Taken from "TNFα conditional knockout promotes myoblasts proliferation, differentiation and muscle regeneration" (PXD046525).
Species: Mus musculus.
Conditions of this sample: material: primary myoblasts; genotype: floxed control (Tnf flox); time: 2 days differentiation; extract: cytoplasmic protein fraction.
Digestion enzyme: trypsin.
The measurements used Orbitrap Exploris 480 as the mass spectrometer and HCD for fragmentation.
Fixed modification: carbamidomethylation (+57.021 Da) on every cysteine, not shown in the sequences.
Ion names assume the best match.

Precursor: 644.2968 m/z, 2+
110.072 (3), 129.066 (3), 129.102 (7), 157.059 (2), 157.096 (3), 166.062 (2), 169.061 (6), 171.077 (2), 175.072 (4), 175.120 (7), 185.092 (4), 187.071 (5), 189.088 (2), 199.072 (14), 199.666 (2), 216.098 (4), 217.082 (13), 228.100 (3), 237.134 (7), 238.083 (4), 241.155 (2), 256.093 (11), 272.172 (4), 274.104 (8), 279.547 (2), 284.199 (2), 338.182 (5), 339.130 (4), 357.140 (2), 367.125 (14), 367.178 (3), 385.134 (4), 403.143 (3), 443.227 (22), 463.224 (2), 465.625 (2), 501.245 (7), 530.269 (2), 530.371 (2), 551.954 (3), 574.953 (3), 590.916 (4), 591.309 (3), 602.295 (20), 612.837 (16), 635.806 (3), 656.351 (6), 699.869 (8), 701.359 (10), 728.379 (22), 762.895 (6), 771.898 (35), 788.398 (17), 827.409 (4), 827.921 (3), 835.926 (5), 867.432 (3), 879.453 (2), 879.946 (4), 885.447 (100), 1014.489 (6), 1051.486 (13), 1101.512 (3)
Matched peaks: int PS-CO = 157.096; b_2-H2O+ = 169.061; y_1+ = 175.120; int PS = 185.092; b_2+ = 187.071; int SE-CO = 189.088; int SE-H2O = 199.072; int SE = 217.082; b_3-H2O+ = 256.093; b_3+ = 274.104; y_2+ = 338.182; b_4-H2O+ = 385.134; b_4+ = 403.143; y_7++ = 443.227; y_3+ = 501.245; y_4+ = 602.295; y_5+ = 701.359; y_6+ = 788.398; y_7-H2O+ = 867.432; y_7+ = 885.447; y_8+ = 1014.489; y_9+ = 1101.512
Plausible peptides: {"EGSEPSVTYYR": "99%"}
Modifications: none
Molecular formula: C56H82N14O21
Monoisotopic mass: 1286.5779 Da
Bonds covered: 9 of 10
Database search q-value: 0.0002
Source protein: Cytochrome b5 type B (Cyb5b, Q9CQX2)
Position in protein: 14-24
Protein's organism: Mus musculus
Neutral mass: 1286.579 Da
Cleavage: one end was not made by the enzyme